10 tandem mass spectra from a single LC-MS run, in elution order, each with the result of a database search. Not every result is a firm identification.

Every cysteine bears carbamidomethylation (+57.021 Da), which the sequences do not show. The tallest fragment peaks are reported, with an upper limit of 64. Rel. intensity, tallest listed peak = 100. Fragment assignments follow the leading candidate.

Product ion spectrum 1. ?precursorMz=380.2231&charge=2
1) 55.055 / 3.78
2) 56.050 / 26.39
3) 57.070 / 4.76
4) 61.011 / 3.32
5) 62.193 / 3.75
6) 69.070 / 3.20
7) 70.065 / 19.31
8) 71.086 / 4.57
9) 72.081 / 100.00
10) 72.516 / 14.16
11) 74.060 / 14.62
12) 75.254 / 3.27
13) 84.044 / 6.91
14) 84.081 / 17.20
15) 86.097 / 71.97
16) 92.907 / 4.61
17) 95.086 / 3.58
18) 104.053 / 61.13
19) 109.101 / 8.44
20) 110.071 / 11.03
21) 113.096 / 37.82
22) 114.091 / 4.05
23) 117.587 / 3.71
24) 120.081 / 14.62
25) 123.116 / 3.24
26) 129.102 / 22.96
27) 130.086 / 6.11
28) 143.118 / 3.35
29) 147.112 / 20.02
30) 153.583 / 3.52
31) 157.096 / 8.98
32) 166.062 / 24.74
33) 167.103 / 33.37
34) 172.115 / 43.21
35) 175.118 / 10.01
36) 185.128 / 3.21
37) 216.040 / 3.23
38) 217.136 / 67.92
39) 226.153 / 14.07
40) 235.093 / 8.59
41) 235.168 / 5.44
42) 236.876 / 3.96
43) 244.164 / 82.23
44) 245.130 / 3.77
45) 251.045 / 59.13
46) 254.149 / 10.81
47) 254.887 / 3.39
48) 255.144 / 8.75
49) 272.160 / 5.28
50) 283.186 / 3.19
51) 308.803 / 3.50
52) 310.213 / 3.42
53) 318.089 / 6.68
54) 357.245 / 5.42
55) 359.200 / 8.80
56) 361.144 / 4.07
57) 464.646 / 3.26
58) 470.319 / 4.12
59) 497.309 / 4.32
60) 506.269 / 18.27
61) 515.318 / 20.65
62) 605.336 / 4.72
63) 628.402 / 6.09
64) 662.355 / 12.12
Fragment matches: y2 (244.164) | immonium L/I (86.097) | a2 (217.136) | immonium M (104.053) | y1-H2O (129.102) | y5 (515.318) | y1 (147.112) | immonium P (70.065) | immonium K-NH3 (84.081) | immonium T (74.060) | y2-H2O (226.153) | IGT-H2O internal (254.149) | y1-NH3 (130.086) | y6 (628.402) | y3 (357.245) | IGT internal (272.160) | y5-H2O (497.309) | b2 (245.130)
Sequence: MIGTLPK
Match probability: 99%
Lower-ranked matches: n/a
Modified residues: none
Molecular formula: C34H62N8O9S
Explained intensity: 45%

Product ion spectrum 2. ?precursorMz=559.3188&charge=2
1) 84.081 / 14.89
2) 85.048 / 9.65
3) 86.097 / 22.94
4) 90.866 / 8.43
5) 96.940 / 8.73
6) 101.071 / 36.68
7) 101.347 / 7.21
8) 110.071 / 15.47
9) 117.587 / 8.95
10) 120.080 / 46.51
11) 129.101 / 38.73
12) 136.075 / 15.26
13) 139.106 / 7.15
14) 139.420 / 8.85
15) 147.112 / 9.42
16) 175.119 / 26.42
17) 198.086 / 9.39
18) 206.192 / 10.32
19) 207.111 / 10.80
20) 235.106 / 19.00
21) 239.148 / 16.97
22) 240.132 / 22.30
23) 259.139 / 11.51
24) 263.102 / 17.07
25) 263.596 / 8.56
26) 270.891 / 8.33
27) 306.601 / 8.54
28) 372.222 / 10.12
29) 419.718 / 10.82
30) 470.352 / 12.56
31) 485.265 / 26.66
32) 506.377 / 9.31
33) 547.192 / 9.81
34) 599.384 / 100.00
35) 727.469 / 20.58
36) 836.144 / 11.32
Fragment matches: y5 (599.384) | immonium F (120.080) | immonium Q (101.071) | y1 (175.119) | immonium L/I (86.097) | y6 (727.469) | a2 (235.106) | b2 (263.102) | immonium K-NH3 (84.081) | y2-NH3 (259.139) | y3-NH3 (372.222)
Sequence: FDQKPLLTR
Match probability: 98%
Lower-ranked matches: n/a
Modified residues: none
Molecular formula: C51H84N14O14
Explained intensity: 51%

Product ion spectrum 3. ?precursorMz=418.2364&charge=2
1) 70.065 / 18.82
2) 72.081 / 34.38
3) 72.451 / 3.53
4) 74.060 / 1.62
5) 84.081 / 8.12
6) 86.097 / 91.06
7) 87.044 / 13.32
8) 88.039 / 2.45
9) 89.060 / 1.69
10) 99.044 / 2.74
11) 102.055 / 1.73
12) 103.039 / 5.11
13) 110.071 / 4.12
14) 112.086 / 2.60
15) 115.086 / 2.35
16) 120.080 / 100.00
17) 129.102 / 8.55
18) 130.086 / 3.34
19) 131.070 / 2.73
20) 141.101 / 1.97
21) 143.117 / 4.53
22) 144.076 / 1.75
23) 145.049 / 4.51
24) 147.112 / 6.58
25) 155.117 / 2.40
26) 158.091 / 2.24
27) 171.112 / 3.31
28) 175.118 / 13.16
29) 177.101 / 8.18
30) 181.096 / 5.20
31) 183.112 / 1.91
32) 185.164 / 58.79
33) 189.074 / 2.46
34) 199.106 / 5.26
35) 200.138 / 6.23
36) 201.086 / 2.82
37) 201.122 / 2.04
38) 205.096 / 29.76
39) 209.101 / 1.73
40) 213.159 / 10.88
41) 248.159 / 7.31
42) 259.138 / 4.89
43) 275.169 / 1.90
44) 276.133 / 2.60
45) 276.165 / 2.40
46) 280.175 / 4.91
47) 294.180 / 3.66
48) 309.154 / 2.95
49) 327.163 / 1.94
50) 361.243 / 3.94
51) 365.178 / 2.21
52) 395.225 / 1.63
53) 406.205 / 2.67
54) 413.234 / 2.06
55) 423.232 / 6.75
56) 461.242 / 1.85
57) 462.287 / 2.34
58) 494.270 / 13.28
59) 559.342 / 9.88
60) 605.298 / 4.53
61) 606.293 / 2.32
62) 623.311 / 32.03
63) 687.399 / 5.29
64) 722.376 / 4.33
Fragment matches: immonium F (120.080) | immonium L/I (86.097) | a2 (185.164) | immonium V (72.081) | y5 (623.311) | y4 (494.270) | y1 (175.118) | b2 (213.159) | y3 (423.232) | y2-NH3 (259.138) | y5-H2O (605.298) | y6 (722.376) | EA internal (201.086) | y3-NH3 (406.205) | immonium R-NH3 (112.086) | y2 (276.165) | y1-NH3 (158.091) | b4 (413.234) | immonium E (102.055) | b4-H2O (395.225) | immonium T (74.060)
Sequence: LVEAFTR
Match probability: 99%
Lower-ranked matches: n/a
Modified residues: none
Molecular formula: C38H62N10O11
Explained intensity: 64%
Probably co-isolated: FGAPTITK [z=2] - y1 (147.112) | b2 (205.096) | y2 (248.159) | b3 (276.133) | y3 (361.243) | y4 (462.287) | y5 (559.342) | y7 (687.399)

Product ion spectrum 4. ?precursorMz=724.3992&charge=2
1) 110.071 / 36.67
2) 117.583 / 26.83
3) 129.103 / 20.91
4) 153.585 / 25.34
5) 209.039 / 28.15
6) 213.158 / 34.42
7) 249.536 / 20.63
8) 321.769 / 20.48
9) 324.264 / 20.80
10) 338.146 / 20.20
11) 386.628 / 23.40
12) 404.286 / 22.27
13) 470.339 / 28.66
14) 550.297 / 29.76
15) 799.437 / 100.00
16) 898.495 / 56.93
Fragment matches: y8 (799.437) | y9 (898.495) | immonium H (110.071) | b2 (213.158) | b5 (550.297) | AEH internal (338.146)
Sequence: VLAEHVGSPQALAR
Match probability: 60%
Lower-ranked matches: none of these [40%]

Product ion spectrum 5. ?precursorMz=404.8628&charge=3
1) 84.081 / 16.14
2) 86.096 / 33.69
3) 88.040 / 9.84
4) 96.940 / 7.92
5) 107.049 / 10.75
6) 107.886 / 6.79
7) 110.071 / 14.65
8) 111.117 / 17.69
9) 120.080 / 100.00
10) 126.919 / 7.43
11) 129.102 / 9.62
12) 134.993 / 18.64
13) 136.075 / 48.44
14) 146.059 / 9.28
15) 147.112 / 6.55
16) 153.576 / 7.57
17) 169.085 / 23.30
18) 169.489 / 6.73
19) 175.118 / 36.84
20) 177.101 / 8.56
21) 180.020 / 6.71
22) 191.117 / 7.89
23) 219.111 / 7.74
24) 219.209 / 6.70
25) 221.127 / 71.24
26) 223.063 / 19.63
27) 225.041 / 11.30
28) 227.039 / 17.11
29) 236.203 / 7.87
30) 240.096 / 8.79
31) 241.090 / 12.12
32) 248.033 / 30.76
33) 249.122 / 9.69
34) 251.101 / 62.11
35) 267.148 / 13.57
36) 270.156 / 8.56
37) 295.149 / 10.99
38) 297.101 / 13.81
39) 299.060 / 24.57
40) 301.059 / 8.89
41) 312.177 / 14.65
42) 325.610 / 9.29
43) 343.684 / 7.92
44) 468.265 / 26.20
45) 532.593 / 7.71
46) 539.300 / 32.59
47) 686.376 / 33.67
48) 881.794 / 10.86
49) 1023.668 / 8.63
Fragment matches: immonium F (120.080) | TF-CO internal (221.127) | a2 (251.101) | immonium Y (136.075) | y1 (175.118) | y6 (686.376) | y5 (539.300) | y4 (468.265) | immonium H (110.071) | y2 (312.177) | y2-NH3 (295.149) | a1 (88.040) | TF internal (249.122) | y5++ (270.156) | y6++ (343.684) | FA-CO internal (191.117) | FA internal (219.111)
Sequence: DYTFFAGVHR
Match probability: 99%
Lower-ranked matches: n/a
Modified residues: none
Molecular formula: C57H77N15O15
Explained intensity: 55%

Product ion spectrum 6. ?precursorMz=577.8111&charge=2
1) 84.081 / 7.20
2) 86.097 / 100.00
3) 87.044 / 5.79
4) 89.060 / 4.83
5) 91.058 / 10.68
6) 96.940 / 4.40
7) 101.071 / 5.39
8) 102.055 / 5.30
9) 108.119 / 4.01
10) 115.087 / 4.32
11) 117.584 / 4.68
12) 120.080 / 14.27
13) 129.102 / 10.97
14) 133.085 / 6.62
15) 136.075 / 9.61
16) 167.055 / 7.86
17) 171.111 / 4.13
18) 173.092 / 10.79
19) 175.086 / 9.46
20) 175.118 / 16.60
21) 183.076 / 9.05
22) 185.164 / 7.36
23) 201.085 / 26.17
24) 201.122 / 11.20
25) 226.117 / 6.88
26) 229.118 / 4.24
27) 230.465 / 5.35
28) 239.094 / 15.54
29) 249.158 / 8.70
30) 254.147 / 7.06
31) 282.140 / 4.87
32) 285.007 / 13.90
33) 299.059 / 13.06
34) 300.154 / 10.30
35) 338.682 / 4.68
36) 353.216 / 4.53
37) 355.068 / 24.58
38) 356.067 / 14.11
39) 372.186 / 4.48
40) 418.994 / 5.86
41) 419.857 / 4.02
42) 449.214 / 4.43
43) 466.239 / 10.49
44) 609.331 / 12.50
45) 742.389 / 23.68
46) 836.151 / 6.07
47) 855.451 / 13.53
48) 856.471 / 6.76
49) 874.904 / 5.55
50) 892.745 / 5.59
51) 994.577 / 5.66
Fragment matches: immonium L/I (86.097) | b2 (201.085) | y6 (742.389) | y1 (175.118) | immonium F (120.080) | LS internal (201.122) | a2 (173.092) | y4 (466.239) | b3 (300.154) | immonium Y (136.075) | b2-H2O (183.076) | a1 (102.055) | y4-NH3 (449.214) | AV internal (171.111)
Sequence: EAVLYLSGFR
Match probability: 99%
Lower-ranked matches: n/a
Modified residues: none
Molecular formula: C54H83N13O15
Explained intensity: 47%

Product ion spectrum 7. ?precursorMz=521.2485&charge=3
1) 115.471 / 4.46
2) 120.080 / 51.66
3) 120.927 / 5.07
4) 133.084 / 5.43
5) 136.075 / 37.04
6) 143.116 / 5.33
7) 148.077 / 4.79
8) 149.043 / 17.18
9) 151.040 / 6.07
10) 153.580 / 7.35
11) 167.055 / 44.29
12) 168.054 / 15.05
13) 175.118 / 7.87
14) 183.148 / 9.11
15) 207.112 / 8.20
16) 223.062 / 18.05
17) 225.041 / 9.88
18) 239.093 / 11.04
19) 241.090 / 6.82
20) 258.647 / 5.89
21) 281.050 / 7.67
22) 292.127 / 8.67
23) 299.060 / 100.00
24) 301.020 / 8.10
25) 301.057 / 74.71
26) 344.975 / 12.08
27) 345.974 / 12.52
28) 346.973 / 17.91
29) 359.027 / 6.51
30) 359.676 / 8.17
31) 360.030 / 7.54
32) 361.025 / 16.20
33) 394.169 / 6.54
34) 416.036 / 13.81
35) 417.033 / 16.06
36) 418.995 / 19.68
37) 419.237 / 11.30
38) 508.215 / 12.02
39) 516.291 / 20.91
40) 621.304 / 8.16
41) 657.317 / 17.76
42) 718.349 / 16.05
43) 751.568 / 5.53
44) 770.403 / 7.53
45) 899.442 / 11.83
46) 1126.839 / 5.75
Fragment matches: immonium F (120.080) | immonium Y (136.075) | y6 (718.349) | y4 (508.215) | b3 (292.127) | a2 (207.112) | y6++ (359.676) | y5 (621.304) | y3 (394.169)
Sequence: AYGLYFEPLNCSK
Match probability: 90%
Lower-ranked matches: n/a
Modified residues: only the fixed ones
Molecular formula: C72H104N16O21S
Explained intensity: 21%
Probably co-isolated: ERLEEIEFPPFR [z=3] - y1 (175.118) | y3 (419.237) | y4 (516.291) | b5 (657.317) | b6 (770.403) | b7 (899.442)

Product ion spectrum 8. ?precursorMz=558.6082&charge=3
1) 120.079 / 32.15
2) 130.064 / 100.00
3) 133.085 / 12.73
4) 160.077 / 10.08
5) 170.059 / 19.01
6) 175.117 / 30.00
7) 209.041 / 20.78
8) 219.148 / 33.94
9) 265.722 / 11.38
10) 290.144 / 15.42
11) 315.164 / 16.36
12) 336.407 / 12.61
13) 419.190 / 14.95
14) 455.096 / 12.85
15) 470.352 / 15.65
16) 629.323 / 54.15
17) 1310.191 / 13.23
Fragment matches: y5 (629.323) | a2 (219.148) | immonium F (120.079) | y1 (175.117) | y5++ (315.164) | y2 (290.144) | y3 (419.190)
Sequence: FVPWEDATVPIEDR
Match probability: 90%
Lower-ranked matches: n/a
Modified residues: none
Molecular formula: C77H112N18O24
Explained intensity: 46%

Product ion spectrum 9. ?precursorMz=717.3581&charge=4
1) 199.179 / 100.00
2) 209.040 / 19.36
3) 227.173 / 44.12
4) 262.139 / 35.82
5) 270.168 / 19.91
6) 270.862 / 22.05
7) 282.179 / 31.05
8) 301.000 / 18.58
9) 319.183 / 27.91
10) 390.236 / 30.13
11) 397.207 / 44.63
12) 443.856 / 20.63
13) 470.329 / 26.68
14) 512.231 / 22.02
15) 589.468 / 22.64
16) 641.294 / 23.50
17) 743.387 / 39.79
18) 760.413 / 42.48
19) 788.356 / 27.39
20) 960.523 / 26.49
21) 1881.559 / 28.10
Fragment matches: a2 (199.179) | PALD internal (397.207) | b2 (227.173) | y6 (760.413) | y6-NH3 (743.387) | y2 (262.139) | LPA internal (282.179) | y3 (390.236) | y8 (960.523) | PALDD internal (512.231)
Sequence: ILPALDDEFAKDCGPYTSLQEIKDK
Match probability: 60%
Lower-ranked matches: none of these [40%]

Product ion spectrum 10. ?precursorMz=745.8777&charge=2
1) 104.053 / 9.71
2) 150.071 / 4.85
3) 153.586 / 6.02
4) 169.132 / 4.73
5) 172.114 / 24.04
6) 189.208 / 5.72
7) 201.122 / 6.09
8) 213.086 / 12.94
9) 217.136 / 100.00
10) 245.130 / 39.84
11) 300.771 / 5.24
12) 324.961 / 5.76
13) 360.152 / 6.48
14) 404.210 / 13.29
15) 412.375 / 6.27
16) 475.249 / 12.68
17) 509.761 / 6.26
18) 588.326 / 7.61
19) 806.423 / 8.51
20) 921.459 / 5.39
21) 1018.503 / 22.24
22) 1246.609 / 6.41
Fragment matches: a2 (217.136) | b2 (245.130) | y10 (1018.503) | y4 (404.210) | DP internal (213.086) | y5 (475.249) | immonium M (104.053) | y8 (806.423) | y6 (588.326) | PDF internal (360.152) | y12 (1246.609) | y10++ (509.761) | y9 (921.459)
Sequence: MIIDPDFALAGAEK
Match probability: 90%
Lower-ranked matches: n/a
Modified residues: none
Molecular formula: C67H107N15O21S
Explained intensity: 79%

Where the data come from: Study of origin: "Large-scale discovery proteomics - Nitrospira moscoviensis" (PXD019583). The material is from Nitrospira moscoviensis. Digest: trypsin. Acquisition was done on Q Exactive.